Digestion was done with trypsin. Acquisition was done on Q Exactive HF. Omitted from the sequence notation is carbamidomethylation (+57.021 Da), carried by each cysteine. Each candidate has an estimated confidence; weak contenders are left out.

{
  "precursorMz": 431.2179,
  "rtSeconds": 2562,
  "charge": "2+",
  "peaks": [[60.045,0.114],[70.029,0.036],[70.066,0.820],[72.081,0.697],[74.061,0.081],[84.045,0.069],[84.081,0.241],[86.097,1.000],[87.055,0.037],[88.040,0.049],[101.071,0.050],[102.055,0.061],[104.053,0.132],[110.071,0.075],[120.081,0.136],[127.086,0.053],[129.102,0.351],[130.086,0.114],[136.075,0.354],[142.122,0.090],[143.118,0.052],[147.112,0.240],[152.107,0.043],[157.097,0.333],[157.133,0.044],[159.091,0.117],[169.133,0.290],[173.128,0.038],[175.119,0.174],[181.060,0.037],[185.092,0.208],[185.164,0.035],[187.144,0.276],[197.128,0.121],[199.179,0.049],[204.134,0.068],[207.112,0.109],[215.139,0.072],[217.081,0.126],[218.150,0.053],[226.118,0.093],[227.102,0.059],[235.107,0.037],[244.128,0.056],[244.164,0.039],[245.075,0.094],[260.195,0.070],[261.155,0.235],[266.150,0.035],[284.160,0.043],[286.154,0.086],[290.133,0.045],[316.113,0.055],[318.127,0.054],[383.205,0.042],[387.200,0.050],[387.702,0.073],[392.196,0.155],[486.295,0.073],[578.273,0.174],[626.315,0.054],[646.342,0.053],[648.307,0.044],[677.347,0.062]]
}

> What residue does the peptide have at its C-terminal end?
The residue is lysine (K).

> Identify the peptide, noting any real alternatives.
1) SPVWMNK, 99%

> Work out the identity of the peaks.
  60.045 a1+
  70.066 imm. P
  72.081 imm. V
  84.081 imm. K-NH3
  87.055 imm. N
  104.053 imm. M
  129.102 y1-H2O+
  130.086 y1-NH3+
  147.112 y1+
  157.097 a2+
  159.091 imm. W
  169.133 internal-PV-CO
  185.092 b2+
  197.128 internal-PV
  244.128 y2-NH3+
  261.155 y2+
  266.150 b3-H2O+
  284.160 b3+
  286.154 internal-VW
  290.133 internal-WM-CO
  318.127 internal-WM
  383.205 internal-PVW
  387.702 y6++
  392.196 y3+
  578.273 y4+
  677.347 y5+

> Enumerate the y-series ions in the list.
y1, y2, y3, y4, y5 and y6.